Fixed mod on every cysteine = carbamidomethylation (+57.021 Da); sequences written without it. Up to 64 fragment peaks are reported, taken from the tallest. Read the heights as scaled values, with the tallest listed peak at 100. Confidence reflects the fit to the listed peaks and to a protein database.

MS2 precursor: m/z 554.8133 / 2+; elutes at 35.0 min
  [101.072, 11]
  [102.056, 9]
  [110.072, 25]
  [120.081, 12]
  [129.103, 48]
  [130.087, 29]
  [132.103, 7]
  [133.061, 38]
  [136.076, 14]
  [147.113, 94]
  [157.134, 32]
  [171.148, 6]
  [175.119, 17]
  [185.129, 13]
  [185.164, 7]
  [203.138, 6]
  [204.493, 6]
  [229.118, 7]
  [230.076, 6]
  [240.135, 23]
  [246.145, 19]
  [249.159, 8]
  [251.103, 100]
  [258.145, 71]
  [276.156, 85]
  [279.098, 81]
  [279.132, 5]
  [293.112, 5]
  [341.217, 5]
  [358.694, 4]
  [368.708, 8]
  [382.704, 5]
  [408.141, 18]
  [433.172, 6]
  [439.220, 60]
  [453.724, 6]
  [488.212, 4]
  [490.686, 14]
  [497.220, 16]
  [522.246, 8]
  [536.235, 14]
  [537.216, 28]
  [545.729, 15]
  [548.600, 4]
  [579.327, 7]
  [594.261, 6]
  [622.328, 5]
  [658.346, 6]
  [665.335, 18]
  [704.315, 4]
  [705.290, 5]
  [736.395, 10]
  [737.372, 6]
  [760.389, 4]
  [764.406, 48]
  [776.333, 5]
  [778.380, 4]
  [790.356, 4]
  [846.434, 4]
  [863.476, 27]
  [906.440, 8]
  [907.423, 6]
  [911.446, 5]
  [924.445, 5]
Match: VVQHSNVVIN
P(correct): 90%
Next best: none
Modifications: none
Formula: C48H81N15O15
Mass error: +7.6 ppm
Matched intensity: 24%
Bonds covered: 5 of 9
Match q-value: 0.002
Protein: NADH dehydrogenase [ubiquinone] 1 alpha subcomplex subunit 9, mitochondrial (NDUFA9, Q16795)
Species: Homo sapiens
Order taken from the database: V1-S5
Assignments:
- imm. Q, 101.072
- imm. H, 110.072
- y1, 133.061
- a2, 171.148
- y2-NH3, 229.118
- y2, 246.145
- b5 2+, 276.156
- b7 2+, 382.704
- b6, 665.335
- b7, 764.406
- b8, 863.476

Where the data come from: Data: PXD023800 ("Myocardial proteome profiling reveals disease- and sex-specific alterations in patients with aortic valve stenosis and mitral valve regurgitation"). Organism of origin: Homo sapiens. Conditions of this sample: run type: pooled QC; method: Q Exactive HF-X, label-free data-dependent acquisition, unfractionated. Peptides were generated by digestion with trypsin. Ion dissociation was performed by HCD.